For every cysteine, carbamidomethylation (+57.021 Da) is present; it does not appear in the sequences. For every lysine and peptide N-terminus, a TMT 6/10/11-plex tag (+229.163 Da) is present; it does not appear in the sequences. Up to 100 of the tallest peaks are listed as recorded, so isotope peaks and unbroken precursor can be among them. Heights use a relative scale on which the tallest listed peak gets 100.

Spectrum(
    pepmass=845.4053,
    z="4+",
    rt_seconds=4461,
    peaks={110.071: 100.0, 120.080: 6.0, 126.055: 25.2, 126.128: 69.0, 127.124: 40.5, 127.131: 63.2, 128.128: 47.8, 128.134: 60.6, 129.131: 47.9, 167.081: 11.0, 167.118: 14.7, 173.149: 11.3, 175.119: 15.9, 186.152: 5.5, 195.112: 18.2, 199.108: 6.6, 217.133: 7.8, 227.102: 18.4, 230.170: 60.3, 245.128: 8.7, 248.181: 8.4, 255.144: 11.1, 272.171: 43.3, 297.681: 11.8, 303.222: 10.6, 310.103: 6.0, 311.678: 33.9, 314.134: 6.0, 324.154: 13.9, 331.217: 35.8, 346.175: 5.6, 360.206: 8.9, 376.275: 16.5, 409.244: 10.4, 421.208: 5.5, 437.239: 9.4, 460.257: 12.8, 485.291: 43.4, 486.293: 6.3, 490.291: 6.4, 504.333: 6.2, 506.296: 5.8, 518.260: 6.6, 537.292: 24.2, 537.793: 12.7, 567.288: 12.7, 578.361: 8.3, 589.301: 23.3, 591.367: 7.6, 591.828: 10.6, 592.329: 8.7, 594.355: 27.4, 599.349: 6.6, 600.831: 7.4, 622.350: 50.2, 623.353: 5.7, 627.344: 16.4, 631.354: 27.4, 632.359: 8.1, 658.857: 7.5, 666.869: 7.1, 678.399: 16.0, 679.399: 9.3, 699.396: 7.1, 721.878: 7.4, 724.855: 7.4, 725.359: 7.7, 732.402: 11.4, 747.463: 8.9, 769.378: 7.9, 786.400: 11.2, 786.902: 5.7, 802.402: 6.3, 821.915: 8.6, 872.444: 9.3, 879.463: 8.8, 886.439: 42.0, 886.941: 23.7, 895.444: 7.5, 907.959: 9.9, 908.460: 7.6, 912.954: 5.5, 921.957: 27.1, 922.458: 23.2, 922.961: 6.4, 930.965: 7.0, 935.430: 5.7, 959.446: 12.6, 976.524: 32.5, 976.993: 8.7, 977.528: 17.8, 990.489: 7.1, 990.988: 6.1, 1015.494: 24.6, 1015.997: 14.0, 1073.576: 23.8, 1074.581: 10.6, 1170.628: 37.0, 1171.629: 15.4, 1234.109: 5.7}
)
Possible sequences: {"TEEPASDKGS(+79.97)EAEAHMPPPFTPYVPR": "98%"}
Elemental formula: C141[13C]8H227N34[15N]2O49PS
Theoretical neutral mass: 3377.6045 Da
Explained intensity: 66%
Cleavages seen: 14 of 25
Organism: Homo sapiens
Observed mass: 3377.592 Da
Ion assignments: 110.071 imm. H, 126.128 reporter, 127.131 reporter, 128.134 reporter, 230.170 tag ion, 129.131 reporter, 128.128 reporter, 272.171 y(2), 886.439 b(13)-H3PO4++, 127.124 reporter, 1170.628 y(10), 331.217 b(1), 976.524 y(8), 631.354 y(5), 921.957 b(14)-H3PO4++, 537.292 y(9)++, 1073.576 y(9), 886.941 b(13)-H3PO4++ 13C, 589.301 b(3), 922.458 b(14)-H3PO4++ 13C, 227.102 internal EP, 195.112 internal PP, 977.528 y(8) 13C, 175.119 y(1), 1171.629 y(10) 13C, 167.118 internal PP-CO, 460.257 b(2), 537.793 y(9)++ 13C, 959.446 b(7), 732.402 y(6), 786.400 b(11)-H3PO4++, 255.144 y(2)-NH3, 303.222 a(1), 1074.581 y(9) 13C, 879.463 y(7), 245.128 internal PF, 821.915 b(12)-H3PO4++, 632.359 y(5) 13C, 217.133 internal PF-CO, 658.857 b(8)++, 721.878 b(10)-H3PO4++, 990.489 b(15)-H3PO4++, 199.108 internal TP, 922.961 b(14)-H3PO4++ 13C2, 990.988 b(15)-H3PO4++ 13C, 120.080 imm. F, 786.902 b(11)-H3PO4++ 13C, 935.430 b(13)++, 346.175 internal PFT

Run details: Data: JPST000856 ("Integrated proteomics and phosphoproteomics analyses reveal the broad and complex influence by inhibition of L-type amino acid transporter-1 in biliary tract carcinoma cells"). The sample originates from Homo sapiens. Sample conditions: strain: HuCCT1; material: biliary tract cancer cells; extract: IMAC phosphopeptide enrichment. Enzymatic digestion was performed using trypsin. Spectra were acquired on Q Exactive.